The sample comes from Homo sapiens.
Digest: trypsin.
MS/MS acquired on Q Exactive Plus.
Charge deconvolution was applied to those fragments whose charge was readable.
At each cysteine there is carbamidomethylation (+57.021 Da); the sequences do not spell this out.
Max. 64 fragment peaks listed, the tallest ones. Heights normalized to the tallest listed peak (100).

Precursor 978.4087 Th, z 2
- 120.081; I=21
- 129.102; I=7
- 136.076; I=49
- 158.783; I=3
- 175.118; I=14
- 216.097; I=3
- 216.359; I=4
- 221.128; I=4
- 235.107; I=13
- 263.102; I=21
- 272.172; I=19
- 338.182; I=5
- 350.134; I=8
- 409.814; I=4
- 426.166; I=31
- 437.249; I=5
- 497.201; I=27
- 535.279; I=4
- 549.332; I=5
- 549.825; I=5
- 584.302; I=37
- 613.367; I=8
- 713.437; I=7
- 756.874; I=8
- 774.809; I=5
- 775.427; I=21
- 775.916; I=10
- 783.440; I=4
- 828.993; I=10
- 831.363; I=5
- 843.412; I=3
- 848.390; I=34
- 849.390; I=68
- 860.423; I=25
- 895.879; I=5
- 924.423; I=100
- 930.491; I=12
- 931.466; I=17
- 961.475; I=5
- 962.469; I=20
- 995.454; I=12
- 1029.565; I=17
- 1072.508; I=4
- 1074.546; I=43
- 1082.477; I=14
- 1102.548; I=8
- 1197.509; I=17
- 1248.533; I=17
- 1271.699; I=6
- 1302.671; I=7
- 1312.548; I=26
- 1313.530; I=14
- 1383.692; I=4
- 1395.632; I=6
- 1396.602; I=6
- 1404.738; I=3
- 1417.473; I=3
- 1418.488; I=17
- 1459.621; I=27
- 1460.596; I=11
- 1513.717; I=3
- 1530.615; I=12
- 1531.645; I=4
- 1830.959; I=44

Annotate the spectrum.
175.12 = y1, 338.18 = y2, 437.25 = y3, 924.42 = y7, 995.45 = y8, 1082.48 = y9, 1197.51 = y10, 1312.55 = y11, 1459.62 = y12, 263.10 = b2, 426.17 = b3, 497.20 = b4, 860.42 = y7-64, 931.47 = y8-64, 895.88 = y15-18^2, 235.11 = a2, 350.13 = internal DYA, 120.08 = imm. F, 136.08 = imm. Y

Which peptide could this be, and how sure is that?
FDYAFDDSAPNEM(ox)VYR (very strong, 99%)

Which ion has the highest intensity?
What appears at m/z 924.423 is y7, namely the last 7 residues (PNEMVYR), charge 1+.

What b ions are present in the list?
b2, b3 and b4.

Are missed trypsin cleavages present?
No missed cleavages.